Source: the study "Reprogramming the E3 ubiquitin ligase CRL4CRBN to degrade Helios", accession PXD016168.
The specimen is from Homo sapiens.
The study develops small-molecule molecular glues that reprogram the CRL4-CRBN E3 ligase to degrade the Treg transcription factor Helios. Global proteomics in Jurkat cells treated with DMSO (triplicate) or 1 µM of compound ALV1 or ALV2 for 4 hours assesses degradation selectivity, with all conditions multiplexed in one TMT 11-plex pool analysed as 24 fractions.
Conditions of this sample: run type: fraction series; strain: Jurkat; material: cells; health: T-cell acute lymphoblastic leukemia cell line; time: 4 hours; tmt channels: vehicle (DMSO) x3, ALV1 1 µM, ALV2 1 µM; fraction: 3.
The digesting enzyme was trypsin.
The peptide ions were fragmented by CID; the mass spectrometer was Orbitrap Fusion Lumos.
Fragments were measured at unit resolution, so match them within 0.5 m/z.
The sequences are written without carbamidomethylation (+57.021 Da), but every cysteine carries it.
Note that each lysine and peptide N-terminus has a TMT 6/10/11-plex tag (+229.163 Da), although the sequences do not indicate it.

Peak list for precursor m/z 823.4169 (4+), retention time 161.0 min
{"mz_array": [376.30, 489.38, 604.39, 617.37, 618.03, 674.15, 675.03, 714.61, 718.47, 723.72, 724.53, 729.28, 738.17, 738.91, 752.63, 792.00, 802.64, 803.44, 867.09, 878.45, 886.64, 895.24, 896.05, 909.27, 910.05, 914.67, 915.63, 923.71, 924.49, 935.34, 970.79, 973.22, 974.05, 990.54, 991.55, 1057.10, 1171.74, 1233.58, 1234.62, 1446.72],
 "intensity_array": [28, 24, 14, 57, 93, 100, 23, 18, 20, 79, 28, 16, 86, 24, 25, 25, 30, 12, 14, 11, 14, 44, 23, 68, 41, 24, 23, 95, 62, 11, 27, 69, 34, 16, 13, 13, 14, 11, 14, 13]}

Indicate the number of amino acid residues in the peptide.
25 residues.

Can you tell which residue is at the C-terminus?
The residue is lysine (K).

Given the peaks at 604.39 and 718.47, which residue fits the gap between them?
A residue mass of 114.04, that of asparagine (N), matches the observed gap of 114.08.

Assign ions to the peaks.
* 376.30 = y1
* 489.38 = y2
* 604.39 = y3
* 718.47 = y4
* 738.17 = y11 2+
* 802.64 = y12 2+
* 895.24 = y14 2+
* 923.71 = y15 2+
* 973.22 = y16 2+
* 714.61 = b4
* 990.54 = b6
* 1233.58 = b8
* 617.37 = b8 2+
* 674.15 = b9 2+
* 909.27 = b14 2+
* 914.67 = y15-H2O 2+
* 991.55 = b6 isotope

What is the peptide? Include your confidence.
IDQQYLNEIVGGQEPGEEDTQNDLK
Chance of being right: 99%

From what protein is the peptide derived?
Pre-mRNA-splicing factor 18 (PRPF18, Q99633), residues 134 to 158.

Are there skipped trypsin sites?
No site was missed.